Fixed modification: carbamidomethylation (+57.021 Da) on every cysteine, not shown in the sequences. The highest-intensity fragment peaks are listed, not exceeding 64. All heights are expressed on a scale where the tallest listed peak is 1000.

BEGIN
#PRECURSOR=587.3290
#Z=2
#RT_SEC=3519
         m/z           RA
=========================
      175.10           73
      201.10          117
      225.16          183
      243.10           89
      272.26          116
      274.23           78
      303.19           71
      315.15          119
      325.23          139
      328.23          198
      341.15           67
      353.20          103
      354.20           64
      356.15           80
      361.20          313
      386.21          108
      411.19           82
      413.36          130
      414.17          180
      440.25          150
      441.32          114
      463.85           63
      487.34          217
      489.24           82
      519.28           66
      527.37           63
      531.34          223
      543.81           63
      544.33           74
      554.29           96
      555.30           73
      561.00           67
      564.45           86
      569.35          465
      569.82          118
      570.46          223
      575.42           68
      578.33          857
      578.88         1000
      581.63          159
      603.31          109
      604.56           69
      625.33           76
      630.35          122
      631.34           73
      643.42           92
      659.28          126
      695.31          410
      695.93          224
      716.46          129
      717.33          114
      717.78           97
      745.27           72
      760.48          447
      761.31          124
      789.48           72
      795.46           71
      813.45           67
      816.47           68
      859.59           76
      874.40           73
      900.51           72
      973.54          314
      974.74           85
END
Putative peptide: TVNVTQGLSVR
Confidence in the match: 0.99
Other candidates: none close
Modified residues: none | Share of listed intensity explained: 38% | Backbone bonds with an ion: 8 of 10 | Protein match: Uncharacterized protein (AB1Y20_007455, A0AB34IV15) | Residues: 99-109 | Taxon: Prymnesium parvum | Neutral mass: 1172.643 Da | Order not fixed by the main ion series: T1-V2, G7-L8
Peak assignments: y_1 at 175.10 | b_2 at 201.10 | y_2 at 274.23 | b_3 at 315.15 | y_3 at 361.20 | a_4 at 386.21 | b_4 at 414.17 | y_9(2+) or a_5 at 487.34 | y_5 at 531.34 | precursor-H2O(2+) at 578.33 | b_6-H2O at 625.33 | b_6 at 643.42 | y_6 at 659.28 | y_7 at 760.48 | y_7 isotope at 761.31 | b_8-H2O at 795.46 | b_8 at 813.45 | y_8 at 859.59 | b_9 at 900.51 | y_9 at 973.54

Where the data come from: Species sampled: Prymnesium parvum. The protease used was trypsin. Instrument used: Orbitrap Fusion. Fragmentation used: CID. Fragments were measured at unit resolution, so match them within 0.5 m/z.